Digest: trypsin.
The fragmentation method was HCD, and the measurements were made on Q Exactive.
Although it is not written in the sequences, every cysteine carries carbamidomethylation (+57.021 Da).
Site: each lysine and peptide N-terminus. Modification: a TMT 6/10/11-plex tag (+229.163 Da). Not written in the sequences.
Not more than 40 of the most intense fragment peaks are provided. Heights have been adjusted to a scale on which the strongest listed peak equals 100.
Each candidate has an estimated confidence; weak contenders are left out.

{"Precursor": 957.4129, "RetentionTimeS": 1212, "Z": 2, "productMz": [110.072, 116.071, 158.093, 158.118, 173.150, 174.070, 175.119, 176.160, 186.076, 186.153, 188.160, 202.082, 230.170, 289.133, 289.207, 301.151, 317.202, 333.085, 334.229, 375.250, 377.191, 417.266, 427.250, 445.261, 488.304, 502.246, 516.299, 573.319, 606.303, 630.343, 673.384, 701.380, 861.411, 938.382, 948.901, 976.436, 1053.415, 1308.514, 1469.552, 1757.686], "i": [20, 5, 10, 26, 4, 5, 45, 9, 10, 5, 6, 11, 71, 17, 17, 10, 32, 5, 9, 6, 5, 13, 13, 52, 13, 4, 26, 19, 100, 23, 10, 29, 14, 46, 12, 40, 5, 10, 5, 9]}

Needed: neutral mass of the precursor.
Using (m/z − 1.00728) × 2, the mass is 1912.811 Da.

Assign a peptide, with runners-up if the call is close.
SQAGGACDCGDSNVMR
Est. probability: 0.99

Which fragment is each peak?
158.09 → y(1)-NH3
175.12 → y(1)
202.08 → internal-SN
230.17 → intact tag
289.13 → y(2)-NH3
289.21 → a(1)
301.15 → internal-SNV
317.20 → b(1)
333.09 → internal-DCG
417.27 → a(2)
427.25 → b(2)-H2O
445.26 → b(2)
488.30 → a(3)
502.25 → y(4)-NH3
516.30 → b(3)
573.32 → b(4)
606.30 → y(5)
630.34 → b(5)
673.38 → a(6)
701.38 → b(6)
861.41 → b(7)
938.38 → y(8)
948.90 → precursor-NH3²⁺
976.44 → b(8)
1053.42 → y(9)
1308.51 → b(11)
1469.55 → y(14)